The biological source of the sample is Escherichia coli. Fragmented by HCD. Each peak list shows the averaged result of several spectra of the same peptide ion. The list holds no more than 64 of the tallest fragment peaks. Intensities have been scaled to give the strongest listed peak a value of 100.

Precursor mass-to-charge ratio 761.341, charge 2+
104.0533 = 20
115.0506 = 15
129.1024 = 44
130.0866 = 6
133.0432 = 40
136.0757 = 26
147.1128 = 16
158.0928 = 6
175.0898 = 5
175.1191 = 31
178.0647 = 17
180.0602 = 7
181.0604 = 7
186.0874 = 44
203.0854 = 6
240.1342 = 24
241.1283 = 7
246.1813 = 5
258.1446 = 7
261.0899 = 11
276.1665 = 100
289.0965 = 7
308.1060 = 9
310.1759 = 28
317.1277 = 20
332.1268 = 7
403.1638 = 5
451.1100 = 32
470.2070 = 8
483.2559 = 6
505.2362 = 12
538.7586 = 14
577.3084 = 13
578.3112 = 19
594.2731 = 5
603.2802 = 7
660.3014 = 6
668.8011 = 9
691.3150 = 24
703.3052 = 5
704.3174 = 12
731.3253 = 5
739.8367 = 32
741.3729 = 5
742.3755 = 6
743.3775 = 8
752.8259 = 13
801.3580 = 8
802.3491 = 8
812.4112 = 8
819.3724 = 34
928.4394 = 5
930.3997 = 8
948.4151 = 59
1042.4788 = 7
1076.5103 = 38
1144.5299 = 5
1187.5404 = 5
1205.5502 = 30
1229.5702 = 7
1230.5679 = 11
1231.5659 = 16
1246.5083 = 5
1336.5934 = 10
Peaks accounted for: 175.1191 y1 +R | 276.1665 y2 +T | 505.2362 y4 +ND | 691.3150 y5 +W | 819.3724 y6 +Q | 948.4151 y7 +E | 1076.5103 y8 +K | 538.7586 y8++ | 1205.5502 y9 +E | 603.2802 y9++ | 1336.5934 y10 +M | 668.8011 y10++ | 704.3174 y11++ +A | 115.0506 b1 +[+43.0058]-A | 186.0874 b2 +A | 317.1277 b3 +M | 703.3052 b6 +EKE | 1246.5083 b10 | 801.3580 y6-H2O | 802.3491 y6-NH3 | 930.3997 y7-H2O | 1187.5404 y9-H2O | 594.2731 y9-H2O++ | 158.0928 a2 | 752.8259 prec-NH3++ | 175.0898 int(AM-CO) | 203.0854 int(AM) | 240.1342 int(EK-H2O) | 258.1446 int(EK) | 261.0899 int(ME) | 332.1268 int(AME) | 104.0533 Imm-M
Leading candidate: [+43.0058]-AAMEKEQWNDTR - 0.99
PTMs: carbamylation on the N-terminus; Theoretical neutral mass: 1520.6678 Da; Matched intensity: 59%; Protein's organism: Escherichia coli; Order not fixed by the main ion series: N9-D10